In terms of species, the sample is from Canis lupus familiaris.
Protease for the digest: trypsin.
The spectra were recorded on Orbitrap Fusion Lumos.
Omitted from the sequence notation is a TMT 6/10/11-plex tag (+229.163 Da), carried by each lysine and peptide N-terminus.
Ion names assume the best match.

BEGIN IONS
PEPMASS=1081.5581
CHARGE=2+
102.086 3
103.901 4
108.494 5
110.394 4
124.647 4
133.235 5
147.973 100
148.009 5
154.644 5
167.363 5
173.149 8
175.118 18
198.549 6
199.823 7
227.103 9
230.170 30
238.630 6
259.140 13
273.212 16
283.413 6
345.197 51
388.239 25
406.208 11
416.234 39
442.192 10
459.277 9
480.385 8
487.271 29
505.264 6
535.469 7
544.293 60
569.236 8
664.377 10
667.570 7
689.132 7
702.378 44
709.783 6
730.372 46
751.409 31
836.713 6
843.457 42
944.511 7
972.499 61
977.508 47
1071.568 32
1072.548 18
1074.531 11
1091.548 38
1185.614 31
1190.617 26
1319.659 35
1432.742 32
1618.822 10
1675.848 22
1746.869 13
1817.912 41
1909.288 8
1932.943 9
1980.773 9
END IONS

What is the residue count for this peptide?
18 residues in total.

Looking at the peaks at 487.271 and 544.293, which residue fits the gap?
Observed 57.022, residue mass 57.021, matched to glycine (G).

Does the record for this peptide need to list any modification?
No modification to report.

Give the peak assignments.
175.118 is y1 +R; 664.377 is y6; 751.409 is y7 +S; 977.508 is y9 +PE; 1091.548 is y10 +N; 1190.617 is y11 +V; 1319.659 is y12 +E; 1432.742 is y13 +L; 1618.822 is y14 +W; 1675.848 is y15 +G; 1746.869 is y16 +A; 1817.912 is y17 +A; 345.197 is b1 +D; 416.234 is b2 +A; 487.271 is b3 +A; 544.293 is b4 +G; 730.372 is b5 +W; 843.457 is b6 +L; 972.499 is b7 +E; 1071.568 is b8 +V; 1185.614 is b9 +N; 259.140 is y2-NH3; 406.208 is y3-NH3; 1074.531 is y10-NH3; 388.239 is a2; 459.277 is a3; 702.378 is a5; 1072.548 is precursor-H2O++; 227.103 is PE internal; 442.192 is PESGA internal; 230.170 is cleaved tag

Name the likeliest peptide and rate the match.
DAAGWLEVNPESGAIFTR (0.99)